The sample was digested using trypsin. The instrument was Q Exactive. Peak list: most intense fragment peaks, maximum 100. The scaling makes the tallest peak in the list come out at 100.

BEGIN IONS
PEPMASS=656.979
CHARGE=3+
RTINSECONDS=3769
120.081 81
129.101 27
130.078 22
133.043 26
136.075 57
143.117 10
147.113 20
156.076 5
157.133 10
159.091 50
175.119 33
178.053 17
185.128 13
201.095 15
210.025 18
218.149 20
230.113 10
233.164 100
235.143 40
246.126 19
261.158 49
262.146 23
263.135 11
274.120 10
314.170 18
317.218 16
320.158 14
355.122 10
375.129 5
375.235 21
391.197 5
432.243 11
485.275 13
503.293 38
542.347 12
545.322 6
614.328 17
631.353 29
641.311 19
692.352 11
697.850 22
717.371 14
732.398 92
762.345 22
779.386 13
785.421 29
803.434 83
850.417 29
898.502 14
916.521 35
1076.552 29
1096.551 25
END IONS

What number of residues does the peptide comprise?
Peptide length = 17 residues.

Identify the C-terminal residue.
R (arginine).

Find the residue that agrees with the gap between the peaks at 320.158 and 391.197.
The difference is 71.039, which corresponds to alanine (A), residue mass 71.037.

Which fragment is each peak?
y1 +R at 175.119, y3 +LS at 375.235, y4 +Q at 503.293, y5 +Q at 631.353, y6 +T at 732.398, y7 +A at 803.434, y8 +L at 916.521, y9 +C[+57.0215] at 1076.552, b2 +VY at 263.135, b3 +G at 320.158, b4 +A at 391.197, b7 +QNE at 762.345, y5-NH3 at 614.328, y7-H2O at 785.421, y8-H2O at 898.502, a2 at 235.143, int(LA-CO) at 157.133, int(LA) at 185.128, int(TQ) at 230.113, int(C[+57.0215]L-CO) at 246.126, int(C[+57.0215]L) at 274.120, imm. C(cam) at 133.043, imm. Y at 136.075

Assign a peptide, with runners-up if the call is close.
VYGAQNEMC[+57.0215]LATQQLSR
Probability correct: 99%
Runners-up: none found